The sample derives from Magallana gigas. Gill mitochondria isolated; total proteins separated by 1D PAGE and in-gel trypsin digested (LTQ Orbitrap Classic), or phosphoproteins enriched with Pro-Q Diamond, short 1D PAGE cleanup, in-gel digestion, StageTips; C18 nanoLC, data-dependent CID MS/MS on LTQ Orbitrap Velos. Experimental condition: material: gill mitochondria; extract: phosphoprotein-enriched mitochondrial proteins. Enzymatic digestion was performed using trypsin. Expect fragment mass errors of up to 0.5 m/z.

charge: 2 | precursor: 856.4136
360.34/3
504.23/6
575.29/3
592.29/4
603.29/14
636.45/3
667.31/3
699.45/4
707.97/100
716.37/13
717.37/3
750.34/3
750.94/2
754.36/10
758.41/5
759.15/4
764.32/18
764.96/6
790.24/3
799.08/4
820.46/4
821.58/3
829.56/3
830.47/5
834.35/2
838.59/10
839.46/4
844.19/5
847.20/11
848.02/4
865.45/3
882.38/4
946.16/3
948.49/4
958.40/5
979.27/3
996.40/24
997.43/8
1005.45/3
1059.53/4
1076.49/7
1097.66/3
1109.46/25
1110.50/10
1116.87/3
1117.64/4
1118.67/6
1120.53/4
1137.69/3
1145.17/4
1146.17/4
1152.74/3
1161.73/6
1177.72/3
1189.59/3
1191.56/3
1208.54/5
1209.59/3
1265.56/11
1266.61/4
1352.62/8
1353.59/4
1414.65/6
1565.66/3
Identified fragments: a6 at 575.29 | b6 at 603.29 | y5 at 667.31 | b7 at 716.37 | b7 isotope at 717.37 | y13++ at 750.34 | y6 at 754.36 | b8 at 830.47 | p-H2O++ at 847.20 | y7-NH3 at 865.45 | y7 at 882.38 | b9 at 958.40 | y8 at 996.40 | y8 isotope at 997.43 | y9 at 1109.46 | y9 isotope at 1110.50 | y11 at 1265.56 | y11 isotope at 1266.61 | y12 at 1352.62 | y12 isotope at 1353.59 | b14 at 1565.66
Match: DPFSGVINQSYDEIK, 99%
Formula: C76H114N18O27 | Share of listed intensity explained: 38%